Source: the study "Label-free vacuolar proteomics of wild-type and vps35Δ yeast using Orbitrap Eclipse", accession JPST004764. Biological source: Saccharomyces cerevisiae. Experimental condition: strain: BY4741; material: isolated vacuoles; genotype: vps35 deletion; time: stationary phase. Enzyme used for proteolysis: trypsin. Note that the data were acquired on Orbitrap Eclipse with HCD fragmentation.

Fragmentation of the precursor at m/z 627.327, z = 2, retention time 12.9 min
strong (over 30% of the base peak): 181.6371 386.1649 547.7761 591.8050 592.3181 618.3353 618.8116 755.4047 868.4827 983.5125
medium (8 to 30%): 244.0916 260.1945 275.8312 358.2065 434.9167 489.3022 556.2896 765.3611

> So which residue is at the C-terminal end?
Lysine (K).

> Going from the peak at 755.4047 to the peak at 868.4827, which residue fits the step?
The residue mass of leucine or isoleucine (L/I) is 113.0841, which matches the gap of 113.0780.

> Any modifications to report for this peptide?
No, there is none to report.

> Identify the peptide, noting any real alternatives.
AAQDIHETQLK [very strong]

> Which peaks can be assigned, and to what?
244.0916 int. QD, 260.1945 y(2), 386.1649 b(4), 489.3022 y(4), 547.7761 y(9)-NH3++, 556.2896 y(9)++, 591.8050 y(10)++, 618.3353 y(5), 618.8116 precursor-NH3++, 755.4047 y(6), 765.3611 b(7), 868.4827 y(7), 983.5125 y(8)

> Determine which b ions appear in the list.
b4 and b7.

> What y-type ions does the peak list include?
y2, y4, y5, y6, y7, y8, y9 and y10.

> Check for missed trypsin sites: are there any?
There are none.

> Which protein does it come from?
Low affinity vacuolar monovalent cation/H(+) antiporter (VNX1, P42839), residues 221 to 231.